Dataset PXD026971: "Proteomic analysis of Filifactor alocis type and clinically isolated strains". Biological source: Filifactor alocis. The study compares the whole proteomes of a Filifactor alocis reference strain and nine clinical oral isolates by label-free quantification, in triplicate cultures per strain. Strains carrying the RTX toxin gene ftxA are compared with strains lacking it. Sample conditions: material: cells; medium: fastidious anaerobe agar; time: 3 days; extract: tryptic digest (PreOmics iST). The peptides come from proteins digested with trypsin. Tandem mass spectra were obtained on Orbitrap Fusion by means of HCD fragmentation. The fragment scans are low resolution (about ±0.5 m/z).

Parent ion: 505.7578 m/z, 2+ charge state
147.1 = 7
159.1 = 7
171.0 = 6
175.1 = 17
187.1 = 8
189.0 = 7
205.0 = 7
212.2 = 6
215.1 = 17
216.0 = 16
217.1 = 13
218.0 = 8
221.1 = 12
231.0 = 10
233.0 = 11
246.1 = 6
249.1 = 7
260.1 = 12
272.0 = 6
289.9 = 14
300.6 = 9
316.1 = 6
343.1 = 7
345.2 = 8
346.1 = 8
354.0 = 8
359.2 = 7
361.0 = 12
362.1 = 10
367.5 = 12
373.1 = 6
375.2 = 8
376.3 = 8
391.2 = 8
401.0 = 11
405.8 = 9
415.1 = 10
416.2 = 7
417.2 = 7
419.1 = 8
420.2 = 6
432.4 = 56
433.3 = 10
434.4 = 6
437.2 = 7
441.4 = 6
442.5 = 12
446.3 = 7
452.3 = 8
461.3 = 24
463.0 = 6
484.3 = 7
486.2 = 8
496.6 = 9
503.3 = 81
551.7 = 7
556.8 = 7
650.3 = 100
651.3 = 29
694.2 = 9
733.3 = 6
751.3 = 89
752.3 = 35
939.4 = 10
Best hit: AGMTFASGLR
Match confidence: 0.99
Modified residues: none | Molecular formula: C43H71N13O13S | Share of listed intensity explained: 55% | Source protein: Type II/IV secretion system protein (HMPREF0389_00426, D6GS70) | Location: 363-372 | Precursor neutral mass: 1009.501 Da
Labelled peaks: y1 +R at 175.1; y3 +GL at 345.2; y4 +S at 432.4; y5 +A at 503.3; y6 +F at 650.3; y7 +T at 751.3; y7 2+ at 376.3; y9 +GM at 939.4; b3 +AGM at 260.1; b4 +T at 361.0; y4-NH3 at 415.1; y5-NH3 at 486.2; y7-H2O at 733.3; b4-H2O at 343.1; parent-H2O 2+ at 496.6; y4 isotope at 433.3; y6 isotope at 651.3; y7 isotope at 752.3